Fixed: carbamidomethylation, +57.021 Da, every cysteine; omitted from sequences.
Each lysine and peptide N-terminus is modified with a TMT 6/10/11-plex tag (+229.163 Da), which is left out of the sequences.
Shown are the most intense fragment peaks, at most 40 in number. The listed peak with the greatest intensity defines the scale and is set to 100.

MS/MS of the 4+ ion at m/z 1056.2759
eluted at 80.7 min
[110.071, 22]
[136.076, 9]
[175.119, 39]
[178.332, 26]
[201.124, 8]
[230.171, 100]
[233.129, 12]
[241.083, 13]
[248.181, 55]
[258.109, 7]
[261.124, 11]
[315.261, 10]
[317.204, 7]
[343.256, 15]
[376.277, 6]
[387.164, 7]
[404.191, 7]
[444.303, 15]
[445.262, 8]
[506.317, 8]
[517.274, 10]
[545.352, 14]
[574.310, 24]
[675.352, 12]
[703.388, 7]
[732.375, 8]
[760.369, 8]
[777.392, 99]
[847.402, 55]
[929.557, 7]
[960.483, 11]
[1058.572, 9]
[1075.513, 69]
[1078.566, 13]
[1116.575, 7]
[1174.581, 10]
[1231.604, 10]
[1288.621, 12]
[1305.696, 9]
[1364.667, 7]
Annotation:
ion	m/z
Imm-Y	136.076
y1	175.119
intact tag	230.171
internal PY-CO	233.129
internal QE	258.109
internal PY	261.124
b1	317.204
y3-NH3	387.164
y3	404.191
b2	445.262
y4	517.274
b3	574.310
b4	675.352
internal ETDK	703.388
b5	732.375
y6-NH3	760.369
y6	777.392
b6	847.402
b7	960.483
b8	1075.513
b17++	1116.575
b9	1174.581
b10	1231.604
b11	1288.621
Leading candidate: SQETGDLDVGGLQETDKIIEVEEEQEDPYLNDR
Estimated confidence: confident
Modifications: only the fixed ones; Cleavages seen: 16 of 32; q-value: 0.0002; Source protein: Fibulin-1 (FBLN1, P23142); Position in protein: 147-179; Organism: Homo sapiens

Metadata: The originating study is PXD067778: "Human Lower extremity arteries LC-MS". The sample under study is from Homo sapiens. Sample details: material: lower extremity artery. The digestion used trypsin. Instrument: TripleTOF 5600; fragmentation: HCD.